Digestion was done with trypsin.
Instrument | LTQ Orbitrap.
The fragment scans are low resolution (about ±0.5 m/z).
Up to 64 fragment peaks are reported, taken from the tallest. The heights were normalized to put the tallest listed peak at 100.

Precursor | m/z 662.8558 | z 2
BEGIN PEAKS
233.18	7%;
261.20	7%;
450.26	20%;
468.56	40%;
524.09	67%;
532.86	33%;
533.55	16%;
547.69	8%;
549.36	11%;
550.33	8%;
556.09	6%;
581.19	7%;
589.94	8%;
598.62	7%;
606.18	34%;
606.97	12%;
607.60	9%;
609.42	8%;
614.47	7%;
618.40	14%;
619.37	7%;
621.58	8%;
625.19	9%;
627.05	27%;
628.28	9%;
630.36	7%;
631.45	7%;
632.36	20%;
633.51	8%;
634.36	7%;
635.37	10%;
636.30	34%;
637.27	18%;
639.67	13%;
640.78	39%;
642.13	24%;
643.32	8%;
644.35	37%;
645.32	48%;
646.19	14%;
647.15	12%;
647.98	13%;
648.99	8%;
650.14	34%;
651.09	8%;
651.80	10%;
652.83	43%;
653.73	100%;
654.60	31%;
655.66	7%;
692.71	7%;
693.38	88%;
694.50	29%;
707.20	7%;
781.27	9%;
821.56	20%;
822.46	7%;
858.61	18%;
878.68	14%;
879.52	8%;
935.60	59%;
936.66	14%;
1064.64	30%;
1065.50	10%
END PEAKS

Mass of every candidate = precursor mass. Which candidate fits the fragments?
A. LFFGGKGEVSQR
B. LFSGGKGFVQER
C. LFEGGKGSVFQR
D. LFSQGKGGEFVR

Select C (LFEGGKGSVFQR).

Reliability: 99%
Fragment ions:
233.18	a2
261.20	b2
450.26	y3
468.56	y9^2
532.86	y10^2
549.36	y4
606.18	y11^2
614.47	b6-H2O
618.40	y5-H2O
632.36	b6
633.51	b6+i
636.30	y5
637.27	y5+i
653.73	p-H2O^2
693.38	y6
694.50	y6+i
821.56	y7
822.46	y7+i
878.68	y8
879.52	y8+i
935.60	y9
936.66	y9+i
1064.64	y10
1065.50	y10+i